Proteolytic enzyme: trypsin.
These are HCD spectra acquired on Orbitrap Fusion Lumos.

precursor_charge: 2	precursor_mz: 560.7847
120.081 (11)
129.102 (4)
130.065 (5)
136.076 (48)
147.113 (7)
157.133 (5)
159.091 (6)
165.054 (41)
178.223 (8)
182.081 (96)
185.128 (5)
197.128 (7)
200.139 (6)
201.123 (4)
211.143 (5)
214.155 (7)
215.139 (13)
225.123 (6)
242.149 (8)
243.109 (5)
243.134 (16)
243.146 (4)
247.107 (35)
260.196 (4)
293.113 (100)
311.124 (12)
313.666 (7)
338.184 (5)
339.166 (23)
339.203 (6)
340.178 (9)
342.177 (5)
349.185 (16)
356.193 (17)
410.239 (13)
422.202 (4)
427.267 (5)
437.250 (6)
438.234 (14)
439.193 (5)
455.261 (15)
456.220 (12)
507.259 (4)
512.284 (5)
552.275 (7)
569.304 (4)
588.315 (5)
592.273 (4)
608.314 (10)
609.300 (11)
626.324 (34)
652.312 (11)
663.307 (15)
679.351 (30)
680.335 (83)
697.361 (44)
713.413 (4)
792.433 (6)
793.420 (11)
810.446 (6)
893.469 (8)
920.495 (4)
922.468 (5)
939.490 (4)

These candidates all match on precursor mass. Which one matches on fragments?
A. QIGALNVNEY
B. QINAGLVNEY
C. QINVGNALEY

Option C: QINVGNALEY.

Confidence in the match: 0.99
Peak assignments: 293.113 -> y2-H2O | 182.081 -> y1 | 680.335 -> b7-NH3 | 136.076 -> imm Y | 697.361 -> b7 | 626.324 -> b6 | 679.351 -> b7-H2O | 339.166 -> b3-NH3 | 356.193 -> b3 | 243.134 -> int(LE) | 455.261 -> b4 | 438.234 -> b4-NH3 | 215.139 -> int(LE-CO) | 311.124 -> y2 | 793.420 -> b8-NH3 | 609.300 -> b6-NH3 | 608.314 -> b6-H2O | 242.149 -> b2 | 214.155 -> a2 | 552.275 -> prec-NH3++ | 792.433 -> b8-H2O | 810.446 -> b8 | 437.250 -> b4-H2O | 225.123 -> b2-NH3 | 342.177 -> int(VGNA) | 243.109 -> int(GNA) | 922.468 -> b9-NH3 | 512.284 -> b5 | 157.133 -> int(AL-CO) | 338.184 -> b3-H2O | 185.128 -> int(AL) | 427.267 -> a4 | 939.490 -> b9